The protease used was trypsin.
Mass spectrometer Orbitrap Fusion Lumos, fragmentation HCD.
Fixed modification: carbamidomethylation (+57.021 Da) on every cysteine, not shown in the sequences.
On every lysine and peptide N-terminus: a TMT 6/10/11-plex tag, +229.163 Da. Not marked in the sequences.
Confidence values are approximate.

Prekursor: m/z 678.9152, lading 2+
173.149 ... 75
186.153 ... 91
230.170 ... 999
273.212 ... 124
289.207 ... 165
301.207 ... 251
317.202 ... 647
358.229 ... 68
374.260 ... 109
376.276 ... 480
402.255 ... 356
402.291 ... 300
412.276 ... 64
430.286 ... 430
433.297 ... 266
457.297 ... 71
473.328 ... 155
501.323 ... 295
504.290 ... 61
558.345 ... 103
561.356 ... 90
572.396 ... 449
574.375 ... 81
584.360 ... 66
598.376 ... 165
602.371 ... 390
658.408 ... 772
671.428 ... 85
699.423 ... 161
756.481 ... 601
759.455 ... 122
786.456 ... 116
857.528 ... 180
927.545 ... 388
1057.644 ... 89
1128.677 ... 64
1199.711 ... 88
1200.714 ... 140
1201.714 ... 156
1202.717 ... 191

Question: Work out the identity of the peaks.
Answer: cleaved tag (230.170); y4 (658.408); b1 (317.202); y1 (376.276); b2 (430.286); y7 (927.545); a2 (402.291); y2 (433.297); b4 (598.376); a1 (289.207); b5 (699.423); y5 (759.455); y3 (561.356); a5 (671.428); b2-H2O (412.276)

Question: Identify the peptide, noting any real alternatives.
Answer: SLPATPQGK (99%)

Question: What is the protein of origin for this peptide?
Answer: Chromatin assembly factor 1 subunit A (CHAF1A, Q13111, Homo sapiens), residues 255 to 263.

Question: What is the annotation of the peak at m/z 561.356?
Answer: That's y3 at m/z 561.356, in other words the last 3 residues (QGK), charge 1+.

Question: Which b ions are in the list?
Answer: b1, b2, b4 and b5.

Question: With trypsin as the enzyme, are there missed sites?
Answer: No site was missed.